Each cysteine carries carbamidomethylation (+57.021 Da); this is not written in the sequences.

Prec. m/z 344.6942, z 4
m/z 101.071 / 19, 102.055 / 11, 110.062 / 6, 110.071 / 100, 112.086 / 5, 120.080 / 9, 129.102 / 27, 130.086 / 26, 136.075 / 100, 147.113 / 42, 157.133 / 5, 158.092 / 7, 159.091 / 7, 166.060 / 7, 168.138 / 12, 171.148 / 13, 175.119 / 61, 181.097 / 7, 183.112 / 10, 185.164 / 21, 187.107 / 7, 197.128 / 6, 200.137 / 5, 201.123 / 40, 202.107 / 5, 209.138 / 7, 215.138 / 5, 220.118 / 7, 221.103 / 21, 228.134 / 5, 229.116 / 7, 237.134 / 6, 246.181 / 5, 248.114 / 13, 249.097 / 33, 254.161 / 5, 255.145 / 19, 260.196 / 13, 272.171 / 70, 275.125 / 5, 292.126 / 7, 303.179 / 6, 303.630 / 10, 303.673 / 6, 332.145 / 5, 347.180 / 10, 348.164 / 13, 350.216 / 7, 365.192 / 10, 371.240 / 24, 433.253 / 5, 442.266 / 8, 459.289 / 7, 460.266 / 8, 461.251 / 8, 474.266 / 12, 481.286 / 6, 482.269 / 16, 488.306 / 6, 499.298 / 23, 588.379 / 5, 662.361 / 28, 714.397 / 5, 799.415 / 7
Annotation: 101.071 immonium Q, 110.071 immonium H, 112.086 immonium R-NH3, 136.075 immonium Y, 158.092 y1-NH3, 175.119 y1, 197.128 internal-VP, 200.137 a2, 209.138 internal-HV-CO, 228.134 b2, 237.134 internal-HV, 254.161 y2-H2O, 255.145 y2-NH3, 272.171 y2, 292.126 internal-YQ, 347.180 b3-H2O, 348.164 b3-NH3, 350.216 internal-HVI, 365.192 b3, 371.240 y3, 481.286 y4-H2O, 482.269 y4-NH3, 499.298 y4, 662.361 y5, 714.397 b6, 799.415 y6
Best hit: VQHVIHYQVPR, probability 99%
PTMs: none
Chemical formula: C63H98N20O15
Precursor mass error: -3.2 ppm
Intensity explained: 56%
Bond coverage: 8 of 10
Source protein: ATP-dependent RNA helicase DDX24 (DDX24, Q9GZR7)
Protein positions: 656-666
Order not shown by the fragments: V1-Q2, V4-I5

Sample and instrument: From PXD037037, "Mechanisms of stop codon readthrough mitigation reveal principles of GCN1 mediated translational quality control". Species in the dataset: Caenorhabditis elegans and Homo sapiens. Proteins were proteolysed with trypsin. The spectra come from Q Exactive HF, and fragmentation was by HCD.